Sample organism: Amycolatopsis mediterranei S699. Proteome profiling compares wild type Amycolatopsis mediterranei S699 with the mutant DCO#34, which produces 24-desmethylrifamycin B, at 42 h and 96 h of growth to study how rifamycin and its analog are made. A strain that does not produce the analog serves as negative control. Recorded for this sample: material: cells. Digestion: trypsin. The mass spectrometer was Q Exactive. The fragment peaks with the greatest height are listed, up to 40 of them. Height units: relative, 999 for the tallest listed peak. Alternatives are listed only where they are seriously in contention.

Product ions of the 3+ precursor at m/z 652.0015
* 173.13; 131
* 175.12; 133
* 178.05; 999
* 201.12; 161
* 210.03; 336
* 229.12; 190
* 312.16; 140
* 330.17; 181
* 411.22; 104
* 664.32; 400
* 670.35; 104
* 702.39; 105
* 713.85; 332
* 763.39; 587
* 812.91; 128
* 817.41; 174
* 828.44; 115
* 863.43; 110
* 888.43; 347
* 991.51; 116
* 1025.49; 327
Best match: LDTVVVSSQHADGIDLER, probability 99%
Molecular formula: C82H136N24O31
Monoisotopic mass: 1952.9803 Da
Intensity explained: 66%
Bonds covered: 10 of 17
Precursor neutral mass: 1952.983 Da
Order taken from the database: L1-D2, S7-Q9, G13-E17
Peak labels:
- y14²⁺, 763.39
- y12²⁺, 664.32
- y8, 888.43
- y13²⁺, 713.85
- y9, 1025.49
- b2, 229.12
- b3, 330.17
- y7, 817.41
- a2, 201.12
- b3-H2O, 312.16
- y1, 175.12
- y15²⁺, 812.91
- y16²⁺, 863.43
- y6, 702.39
- b4-H2O, 411.22